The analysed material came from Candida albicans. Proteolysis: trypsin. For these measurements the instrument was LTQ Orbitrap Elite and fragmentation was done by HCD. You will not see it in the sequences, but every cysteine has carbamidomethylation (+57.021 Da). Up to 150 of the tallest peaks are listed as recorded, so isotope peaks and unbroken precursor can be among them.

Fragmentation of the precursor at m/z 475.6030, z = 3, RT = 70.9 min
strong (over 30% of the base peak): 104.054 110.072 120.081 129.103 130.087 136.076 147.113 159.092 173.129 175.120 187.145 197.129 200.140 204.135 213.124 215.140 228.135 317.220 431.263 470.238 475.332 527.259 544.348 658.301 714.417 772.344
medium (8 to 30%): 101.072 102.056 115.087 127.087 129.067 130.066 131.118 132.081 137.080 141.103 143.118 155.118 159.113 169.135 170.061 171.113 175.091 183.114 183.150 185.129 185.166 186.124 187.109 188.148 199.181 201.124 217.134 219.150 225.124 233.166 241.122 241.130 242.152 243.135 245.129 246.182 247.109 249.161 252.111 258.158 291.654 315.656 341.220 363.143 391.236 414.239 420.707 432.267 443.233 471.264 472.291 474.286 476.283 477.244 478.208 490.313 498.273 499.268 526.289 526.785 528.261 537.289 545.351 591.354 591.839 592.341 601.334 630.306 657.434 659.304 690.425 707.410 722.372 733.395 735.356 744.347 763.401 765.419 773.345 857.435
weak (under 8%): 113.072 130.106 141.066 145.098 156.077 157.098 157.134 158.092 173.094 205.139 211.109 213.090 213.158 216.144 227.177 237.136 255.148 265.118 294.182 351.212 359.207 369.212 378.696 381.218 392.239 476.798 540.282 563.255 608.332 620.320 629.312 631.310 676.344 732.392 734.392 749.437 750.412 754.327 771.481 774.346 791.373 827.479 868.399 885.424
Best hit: ELLQNHVTPFVK
Confidence in the match: firm
Mods: none | Cleavages seen: 8 of 11 | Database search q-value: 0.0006 | Protein's organism: Candida albicans | Residues whose order the peaks leave open: E1-L2, L3-Q4, T8-P9
Assignments: immonium Q (101.072), a1 (102.056), immonium H (110.072), immonium F (120.081), y1-18 (129.103), y1-17 (130.087), y1-18 isotope (130.106), y1 (147.113), y3^2+ (197.129), a2 (215.140), a2 isotope (216.144), b2-18 (225.124), b2 (243.135), y2 (246.182), y7^2+ (414.239), y8^2+ (471.264), y4-18 (472.291), y9-18^2+ (526.289), y9-17^2+ (526.785), y5 (591.354), y10^2+ (591.839), y6 (690.425), y7 (827.479)